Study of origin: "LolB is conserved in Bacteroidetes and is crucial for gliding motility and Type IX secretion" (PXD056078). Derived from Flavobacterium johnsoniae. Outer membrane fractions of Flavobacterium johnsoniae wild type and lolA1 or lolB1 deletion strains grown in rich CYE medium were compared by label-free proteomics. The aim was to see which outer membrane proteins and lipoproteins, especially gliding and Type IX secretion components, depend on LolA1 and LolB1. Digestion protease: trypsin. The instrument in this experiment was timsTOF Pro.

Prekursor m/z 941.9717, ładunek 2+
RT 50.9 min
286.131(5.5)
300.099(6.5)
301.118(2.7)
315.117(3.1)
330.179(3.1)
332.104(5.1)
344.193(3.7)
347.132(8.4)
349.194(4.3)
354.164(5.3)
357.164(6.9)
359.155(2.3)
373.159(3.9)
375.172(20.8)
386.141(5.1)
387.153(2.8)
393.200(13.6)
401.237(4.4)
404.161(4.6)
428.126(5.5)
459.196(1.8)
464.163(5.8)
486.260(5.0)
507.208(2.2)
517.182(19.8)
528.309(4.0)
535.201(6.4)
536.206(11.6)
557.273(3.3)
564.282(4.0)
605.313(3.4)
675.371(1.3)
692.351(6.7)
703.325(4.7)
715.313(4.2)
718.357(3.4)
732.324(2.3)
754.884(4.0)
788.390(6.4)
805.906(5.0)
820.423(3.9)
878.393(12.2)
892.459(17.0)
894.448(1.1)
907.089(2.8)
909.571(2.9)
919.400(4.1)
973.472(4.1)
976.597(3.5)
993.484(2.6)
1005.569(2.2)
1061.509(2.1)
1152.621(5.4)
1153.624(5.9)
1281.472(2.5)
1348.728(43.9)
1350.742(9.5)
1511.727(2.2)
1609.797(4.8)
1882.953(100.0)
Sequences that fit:
- AAMTC[+57.0215]PVFLSLSSEIEK: very strong, 99%
Mods: carbamidomethylation on C5
Molecular formula: C82H135N19O27S2
Mass error: +3.8 ppm
Matched intensity: 40%
Order not fixed by the main ion series: A1-M3, P6-V7, S10-L11, S13-K17
Identified fragments: 357.164 (b4-H2O) | 375.172 (b4) | 401.237 (int(LSLS)) | 464.163 (int(AMTC[+57.0215])) | 507.208 (a5) | 517.182 (b5-H2O) | 535.201 (b5) | 605.313 (y5) | 692.351 (y6) | 754.884 (y13²⁺) | 788.390 (y7-NH3) | 878.393 (b8) | 892.459 (y8) | 973.472 (b9-H2O) | 1152.621 (y10) | 1153.624 (y10 isotope) | 1348.728 (y12) | 1609.797 (y14)